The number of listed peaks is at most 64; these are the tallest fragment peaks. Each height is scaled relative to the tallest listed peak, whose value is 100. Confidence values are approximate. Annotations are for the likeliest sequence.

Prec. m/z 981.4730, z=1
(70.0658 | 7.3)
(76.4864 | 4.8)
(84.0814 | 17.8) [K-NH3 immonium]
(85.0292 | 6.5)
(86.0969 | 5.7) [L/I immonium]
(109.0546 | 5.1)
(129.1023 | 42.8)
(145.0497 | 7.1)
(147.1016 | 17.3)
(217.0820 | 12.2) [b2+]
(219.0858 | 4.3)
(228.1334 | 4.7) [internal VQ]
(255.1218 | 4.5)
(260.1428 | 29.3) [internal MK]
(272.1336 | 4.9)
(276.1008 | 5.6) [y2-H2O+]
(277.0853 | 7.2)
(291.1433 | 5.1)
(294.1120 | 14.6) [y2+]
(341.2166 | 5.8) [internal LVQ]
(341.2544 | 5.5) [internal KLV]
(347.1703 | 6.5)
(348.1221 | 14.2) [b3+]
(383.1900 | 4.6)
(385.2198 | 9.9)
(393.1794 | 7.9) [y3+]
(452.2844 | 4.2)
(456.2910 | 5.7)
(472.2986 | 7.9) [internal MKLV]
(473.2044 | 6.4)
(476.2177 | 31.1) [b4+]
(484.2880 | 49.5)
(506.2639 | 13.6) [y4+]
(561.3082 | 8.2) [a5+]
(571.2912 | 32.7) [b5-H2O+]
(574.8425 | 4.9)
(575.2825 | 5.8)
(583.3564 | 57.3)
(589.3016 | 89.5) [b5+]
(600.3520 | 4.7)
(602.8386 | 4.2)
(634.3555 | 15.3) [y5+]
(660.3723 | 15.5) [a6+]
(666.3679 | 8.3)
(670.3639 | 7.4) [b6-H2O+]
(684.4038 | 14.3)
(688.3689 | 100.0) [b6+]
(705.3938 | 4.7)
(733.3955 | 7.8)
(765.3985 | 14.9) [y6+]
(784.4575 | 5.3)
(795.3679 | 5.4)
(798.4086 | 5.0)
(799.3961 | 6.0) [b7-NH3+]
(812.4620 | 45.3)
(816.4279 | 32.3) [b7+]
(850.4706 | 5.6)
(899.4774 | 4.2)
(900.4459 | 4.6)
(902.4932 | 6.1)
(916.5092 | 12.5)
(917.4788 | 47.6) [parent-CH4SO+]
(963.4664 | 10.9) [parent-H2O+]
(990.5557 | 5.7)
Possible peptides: {"SEMKLVQM(ox)": "confident"}
Formula: C40H72N10O14S2; Calculated mass: 980.4671 Da; Error: -1.4 ppm; Share of listed intensity explained: 57%; Backbone bonds with an ion: 6 of 7; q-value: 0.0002; From protein: Mediator of RNA polymerase II transcription subunit 24 (MED24, O75448); Position in protein: 565-572; Protein's organism: Homo sapiens; Neutral mass: 980.466 Da; Residues whose order the peaks leave open: S1-E2

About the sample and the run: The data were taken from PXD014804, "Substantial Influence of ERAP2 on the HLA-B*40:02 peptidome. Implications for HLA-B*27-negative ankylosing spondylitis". The analysed material came from Homo sapiens. Recorded for this sample: strain: HMy2.C1R transfected with HLA-B*40:02; material: B lymphoblastoid cells; extract: HLA class I-bound peptides (W6/32 immunoaffinity, acid elution). Undigested sample; no protease applied. Spectra from Q Exactive, fragmentation method HCD.